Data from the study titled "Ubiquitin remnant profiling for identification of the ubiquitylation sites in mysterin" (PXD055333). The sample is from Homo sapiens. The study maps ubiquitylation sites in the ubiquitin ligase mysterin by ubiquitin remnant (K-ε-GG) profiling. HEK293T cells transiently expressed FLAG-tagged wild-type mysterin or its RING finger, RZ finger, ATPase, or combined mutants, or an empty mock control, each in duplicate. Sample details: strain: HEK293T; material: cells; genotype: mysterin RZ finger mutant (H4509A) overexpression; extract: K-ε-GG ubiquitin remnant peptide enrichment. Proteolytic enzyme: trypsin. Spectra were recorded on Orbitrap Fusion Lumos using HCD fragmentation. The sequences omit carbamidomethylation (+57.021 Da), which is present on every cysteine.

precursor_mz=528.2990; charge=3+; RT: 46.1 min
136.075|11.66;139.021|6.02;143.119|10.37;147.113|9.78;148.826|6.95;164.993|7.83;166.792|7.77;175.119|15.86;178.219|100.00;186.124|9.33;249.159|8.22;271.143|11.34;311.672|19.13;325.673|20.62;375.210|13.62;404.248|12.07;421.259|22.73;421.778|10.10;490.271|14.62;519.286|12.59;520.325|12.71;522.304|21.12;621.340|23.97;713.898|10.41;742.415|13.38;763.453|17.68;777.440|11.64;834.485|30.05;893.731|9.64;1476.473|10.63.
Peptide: VK(+114.04)GGGHVAQIYAIR
Estimated confidence: 99%
Monoisotopic mass: 1581.8740 Da
Share of listed intensity explained: 34%
Cleavages seen: 7 of 13
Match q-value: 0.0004
Protein: Small ribosomal subunit protein uS9 (RPS16, P62249)
Ions assigned: imm. Y at 136.075 | y1+ at 175.119 | b6++ at 325.673 | b7++ at 375.210 | y4+ at 522.304 | y12++ at 621.340 | y13++ at 742.415 | y6+ at 763.453 | y7+ at 834.485